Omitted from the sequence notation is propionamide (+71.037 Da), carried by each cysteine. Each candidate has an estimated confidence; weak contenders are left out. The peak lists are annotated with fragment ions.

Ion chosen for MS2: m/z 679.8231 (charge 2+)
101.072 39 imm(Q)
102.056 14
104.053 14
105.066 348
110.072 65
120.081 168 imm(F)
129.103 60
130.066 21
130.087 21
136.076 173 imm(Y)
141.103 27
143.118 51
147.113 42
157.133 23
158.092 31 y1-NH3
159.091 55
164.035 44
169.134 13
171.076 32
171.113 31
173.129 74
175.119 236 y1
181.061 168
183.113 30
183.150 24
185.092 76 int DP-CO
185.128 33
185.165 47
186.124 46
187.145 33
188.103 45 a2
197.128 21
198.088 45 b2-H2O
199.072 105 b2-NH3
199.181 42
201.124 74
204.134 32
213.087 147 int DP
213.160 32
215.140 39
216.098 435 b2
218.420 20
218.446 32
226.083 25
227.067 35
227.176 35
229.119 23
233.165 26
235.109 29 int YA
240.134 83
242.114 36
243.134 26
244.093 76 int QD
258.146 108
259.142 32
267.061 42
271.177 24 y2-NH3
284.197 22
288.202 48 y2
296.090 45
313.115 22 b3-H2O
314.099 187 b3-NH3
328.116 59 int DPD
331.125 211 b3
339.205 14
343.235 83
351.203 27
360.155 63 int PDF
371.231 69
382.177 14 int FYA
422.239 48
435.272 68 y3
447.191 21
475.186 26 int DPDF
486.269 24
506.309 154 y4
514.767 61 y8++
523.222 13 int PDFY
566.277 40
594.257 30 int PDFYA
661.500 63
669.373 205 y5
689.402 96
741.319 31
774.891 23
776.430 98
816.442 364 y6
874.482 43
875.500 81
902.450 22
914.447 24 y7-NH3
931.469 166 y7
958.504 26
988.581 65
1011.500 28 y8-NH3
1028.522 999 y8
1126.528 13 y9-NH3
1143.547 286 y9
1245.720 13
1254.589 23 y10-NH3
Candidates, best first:
1) SQDPDFYAFIR (prob. 99%)
PTMs: none
Molecular formula: C63H87N15O19
Monoisotopic mass: 1357.6303 Da
Share of listed intensity explained: 61%
Neutral mass: 1357.632 Da
Order taken from the database: S1-Q2

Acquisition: The digestion used trypsin. MS/MS acquired on Q Exactive.